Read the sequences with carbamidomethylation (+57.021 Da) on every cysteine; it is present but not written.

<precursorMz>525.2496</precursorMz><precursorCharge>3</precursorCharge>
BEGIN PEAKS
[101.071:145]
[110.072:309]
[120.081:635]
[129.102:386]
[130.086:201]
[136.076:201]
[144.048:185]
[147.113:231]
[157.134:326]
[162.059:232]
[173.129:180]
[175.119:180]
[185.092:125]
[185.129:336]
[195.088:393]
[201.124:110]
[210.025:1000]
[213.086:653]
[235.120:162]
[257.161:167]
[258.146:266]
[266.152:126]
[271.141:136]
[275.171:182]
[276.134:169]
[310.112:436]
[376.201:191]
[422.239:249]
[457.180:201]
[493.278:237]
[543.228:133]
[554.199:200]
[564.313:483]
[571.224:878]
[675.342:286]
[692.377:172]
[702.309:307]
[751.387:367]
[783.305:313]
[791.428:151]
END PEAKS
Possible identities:
1. GHDFNPDVQAAFQK [99%]
Formula: C70H100N20O22
Bond coverage: 11 of 13
Observed mass: 1572.727 Da
Peak assignments: y(1) at 147.113, y(2) at 275.171, y(3) at 422.239, y(4) at 493.278, y(5) at 564.313, y(6) at 692.377, b(2) at 195.088, b(3) at 310.112, b(4) at 457.180, b(5) at 571.224, b(7) at 783.305, y(1)-H2O at 129.102, y(1)-NH3 at 130.086, y(2)-H2O at 257.161, y(2)-NH3 at 258.146, y(6)-NH3 at 675.342, b(5)-NH3 at 554.199, a(5) at 543.228, PD-CO internal at 185.092, PD internal at 213.086, QAA internal at 271.141, FQ internal at 276.134, immonium Q at 101.071, immonium H at 110.072, immonium F at 120.081

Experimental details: This one is from Sus scrofa domesticus. Protease: trypsin. Fragment spectra were generated by HCD and measured on Q Exactive HF.